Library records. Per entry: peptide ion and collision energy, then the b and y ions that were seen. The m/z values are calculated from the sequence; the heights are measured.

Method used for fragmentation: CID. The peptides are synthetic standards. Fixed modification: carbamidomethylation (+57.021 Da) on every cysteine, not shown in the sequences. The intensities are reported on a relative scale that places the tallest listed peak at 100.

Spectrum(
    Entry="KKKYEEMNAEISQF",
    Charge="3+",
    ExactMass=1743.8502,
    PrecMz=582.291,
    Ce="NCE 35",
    peaks=[(790.393,100,"b13++"),(682.848,53,"b11++"),(726.364,37,"b12++"),(626.306,17,"b10++"),(381.177,5,"y3+"),(561.784,5,"b9++"),(166.086,3,"y1+"),(294.145,3,"y2+"),(469.244,2,"b7++"),(494.261,2,"y4+"),(526.266,2,"b8++")]
)

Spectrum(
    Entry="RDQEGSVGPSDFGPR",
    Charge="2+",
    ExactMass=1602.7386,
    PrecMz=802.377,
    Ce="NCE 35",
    peaks=[(1128.492,100,"b11+"),(476.262,93,"y4+"),(1075.517,15,"y11+"),(529.237,10,"b4+"),(772.358,10,"b7+"),(1332.618,9,"y13+"),(272.172,5,"y2+"),(832.395,5,"y8+"),(829.380,4,"b8+"),(1204.559,4,"y12+"),(775.373,3,"y7+"),(1275.560,3,"b12+"),(1447.645,3,"y14+"),(400.194,2,"b3+"),(673.290,2,"b6+"),(931.463,2,"y9+"),(1013.465,2,"b10+"),(1018.495,2,"y10+"),(1429.634,2,"b14+"),(329.193,1,"y3+"),(416.701,1,"y8++")]
)

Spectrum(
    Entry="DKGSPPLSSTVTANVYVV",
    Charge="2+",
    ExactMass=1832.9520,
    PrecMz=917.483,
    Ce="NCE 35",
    peaks=[(858.944,100,"b17++"),(809.410,45,"b16++"),(1069.552,22,"b11+"),(727.878,17,"b15++"),(1454.749,16,"b15+"),(782.404,12,"b8+"),(1446.784,12,"y14+"),(1241.637,9,"b13+"),(765.414,8,"y7+"),(859.970,7,"y17++"),(388.183,6,"b4+"),(695.372,6,"b7+"),(1170.600,6,"b12+"),(869.436,4,"b9+"),(1355.680,4,"b14+"),(380.218,3,"y3+"),(664.366,3,"y6+"),(970.484,3,"b10+"),(1052.562,3,"y10+"),(1139.594,3,"y11+"),(1617.812,3,"b16+"),(864.483,2,"y8+"),(485.235,1,"b5+"),(593.329,1,"y5+"),(678.344,1,"b14++"),(965.530,1,"y9+"),(1590.837,1,"y16+")]
)

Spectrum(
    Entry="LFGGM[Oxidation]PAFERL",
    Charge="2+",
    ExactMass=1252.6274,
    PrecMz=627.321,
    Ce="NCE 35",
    peaks=[(732.404,100,"y6+"),(993.482,63,"y9+"),(570.779,40,"y10++"),(522.238,29,"b5+"),(619.291,19,"b6+"),(561.774,18,"b10++"),(564.314,16,"y4+"),(417.246,11,"y3+"),(497.245,11,"y9++"),(261.160,9,"b2+"),(837.396,7,"b8+"),(879.439,7,"y7+"),(936.461,7,"y8+"),(375.203,5,"b4+"),(690.328,5,"b7+"),(288.203,4,"y2+"),(440.223,4,"y7++"),(966.439,4,"b9+"),(318.181,3,"b3+"),(366.706,2,"y6++"),(468.734,2,"y8++"),(635.351,2,"y5+"),(1140.551,2,"y10+")]
)

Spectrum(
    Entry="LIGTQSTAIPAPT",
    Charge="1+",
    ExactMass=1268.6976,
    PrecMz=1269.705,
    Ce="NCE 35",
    peaks=[(885.468,100,"y9+"),(1053.594,38,"b11+"),(772.420,27,"b8+"),(1150.647,15,"b12+"),(498.292,5,"y5+"),(757.409,5,"y8+"),(513.303,3,"b5+"),(982.557,3,"b10+"),(670.377,2,"y7+"),(701.383,2,"b7+"),(986.515,2,"y10+"),(1043.537,2,"y11+"),(385.208,1,"y4+"),(569.329,1,"y6+")]
)

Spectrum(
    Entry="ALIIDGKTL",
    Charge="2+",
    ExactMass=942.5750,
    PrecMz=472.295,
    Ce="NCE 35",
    peaks=[(646.377,100,"y6+"),(298.213,56,"b3+"),(380.234,52,"y7++"),(759.461,52,"y7+"),(533.293,50,"y5+"),(185.128,43,"b2+"),(411.297,33,"b4+"),(418.266,29,"y4+"),(812.488,23,"b8+"),(406.747,19,"b8++"),(436.776,19,"y8++"),(526.324,18,"b5+"),(233.150,11,"y2+"),(711.440,6,"b7+"),(583.345,4,"b6+"),(323.692,3,"y6++"),(356.224,3,"b7++"),(267.150,2,"y5++"),(361.245,2,"y3+")]
)

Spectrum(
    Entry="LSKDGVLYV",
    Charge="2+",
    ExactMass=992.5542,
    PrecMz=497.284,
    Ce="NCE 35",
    peaks=[(713.419,100,"b7+"),(281.150,74,"y2+"),(438.745,74,"b8++"),(876.483,49,"b8+"),(600.335,38,"b6+"),(793.445,38,"y7+"),(880.477,20,"y8+"),(394.234,19,"y3+"),(329.218,11,"b3+"),(201.123,10,"b2+"),(444.245,7,"b4+"),(357.213,4,"b7++"),(440.742,4,"y8++"),(665.350,4,"y6+"),(251.137,3,"b5++"),(397.226,2,"y7++"),(550.324,2,"y5+")]
)

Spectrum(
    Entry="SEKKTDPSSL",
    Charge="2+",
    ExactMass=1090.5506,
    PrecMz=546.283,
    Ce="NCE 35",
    peaks=[(689.346,100,"b6+"),(403.219,83,"y4+"),(438.245,39,"y8++"),(480.735,26,"b9++"),(437.219,17,"b8++"),(473.272,15,"b4+"),(875.483,14,"y8+"),(747.388,11,"y7+"),(873.431,10,"b8+"),(219.134,9,"y2+"),(217.082,8,"b2+"),(518.246,6,"y5+"),(574.320,6,"b5+"),(345.177,5,"b3+"),(306.166,3,"y3+"),(502.767,3,"y9++"),(619.293,2,"y6+"),(786.399,2,"b7+"),(960.463,2,"b9+"),(287.663,1,"b5++")]
)

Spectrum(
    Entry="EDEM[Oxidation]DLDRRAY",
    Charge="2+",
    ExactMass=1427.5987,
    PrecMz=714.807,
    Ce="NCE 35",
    peaks=[(565.320,100,"y4+"),(592.772,93,"y9++"),(397.219,33,"y6++"),(588.751,31,"b9++"),(624.270,31,"b10++"),(650.285,31,"y10++"),(864.293,20,"b7+"),(528.251,16,"y8++"),(793.432,11,"y6+"),(409.219,9,"y3+"),(680.347,9,"y5+"),(374.119,4,"b3+"),(454.733,4,"y7++"),(521.155,4,"b4+"),(636.182,4,"b5+"),(749.266,4,"b6+")]
)

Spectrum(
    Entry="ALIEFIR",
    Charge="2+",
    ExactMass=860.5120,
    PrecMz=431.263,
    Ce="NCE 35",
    peaks=[(677.398,100,"y5+"),(339.203,56,"y5++"),(564.314,54,"y4+"),(185.128,39,"b2+"),(298.213,20,"b3+"),(288.203,6,"y2+"),(395.745,6,"y6++"),(175.119,5,"y1+"),(687.408,5,"b6+"),(574.324,4,"b5+"),(435.271,2,"y3+")]
)

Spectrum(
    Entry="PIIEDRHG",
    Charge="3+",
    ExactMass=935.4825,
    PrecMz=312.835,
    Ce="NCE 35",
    peaks=[(363.680,100,"y6++"),(242.617,84,"y4++"),(420.222,65,"y7++"),(307.138,17,"y5++"),(211.144,14,"b2+"),(453.271,13,"b4+"),(185.103,11,"y3++"),(431.233,7,"b7++"),(484.226,7,"y4+"),(362.703,6,"b6++"),(369.199,5,"y3+"),(213.098,4,"y2+"),(613.269,4,"y5+"),(324.228,3,"b3+"),(568.298,3,"b5+")]
)

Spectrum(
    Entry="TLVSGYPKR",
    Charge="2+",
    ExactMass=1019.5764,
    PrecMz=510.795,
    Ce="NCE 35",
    peaks=[(403.730,100,"y7++"),(707.383,89,"y6+"),(423.740,65,"b8++"),(806.452,59,"y7+"),(620.352,38,"y5+"),(215.139,32,"b2+"),(400.267,19,"y3+"),(354.195,18,"y6++"),(846.472,17,"b8+"),(460.272,14,"y8++"),(175.119,13,"y1+"),(621.324,13,"b6+"),(563.330,12,"y4+"),(314.207,10,"b3+"),(401.239,7,"b4+"),(458.261,6,"b5+"),(310.679,4,"y5++"),(303.214,3,"y2+"),(282.169,1,"y4++"),(718.377,1,"b7+")]
)